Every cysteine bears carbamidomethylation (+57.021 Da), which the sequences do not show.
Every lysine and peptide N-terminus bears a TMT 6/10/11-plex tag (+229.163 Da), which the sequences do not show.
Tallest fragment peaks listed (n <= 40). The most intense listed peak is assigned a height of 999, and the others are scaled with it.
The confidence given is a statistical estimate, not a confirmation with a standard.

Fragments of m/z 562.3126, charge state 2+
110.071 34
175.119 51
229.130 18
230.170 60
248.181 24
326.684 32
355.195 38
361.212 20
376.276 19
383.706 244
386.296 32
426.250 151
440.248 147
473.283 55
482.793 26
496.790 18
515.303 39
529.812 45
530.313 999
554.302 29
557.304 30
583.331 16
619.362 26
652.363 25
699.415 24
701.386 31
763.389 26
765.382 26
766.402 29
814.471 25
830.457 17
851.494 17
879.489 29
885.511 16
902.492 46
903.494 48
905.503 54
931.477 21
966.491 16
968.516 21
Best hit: MVTM[Oxidation]GIAR (80%) / M[Oxidation]VTMGIAR (10%)
Neutral mass: 1122.611 Da
Assignments under the best match:
175.12,y1
229.13,y2-NH3
230.17,tag ion
361.21,b1
530.31,precursor-CH4SO²⁺
699.42,y7-CH4SO
701.39,b5-CH4SO
765.38,b5
814.47,b6-CH4SO
885.51,b7-CH4SO
931.48,b7-H2O

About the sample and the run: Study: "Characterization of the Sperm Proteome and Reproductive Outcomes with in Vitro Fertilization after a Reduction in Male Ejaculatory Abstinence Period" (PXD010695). Organism(s): Homo sapiens. Sample conditions: material: sperm from semen; clinical group: normal. The sample was digested using trypsin. The measurements used Orbitrap Fusion as the mass spectrometer and HCD for fragmentation.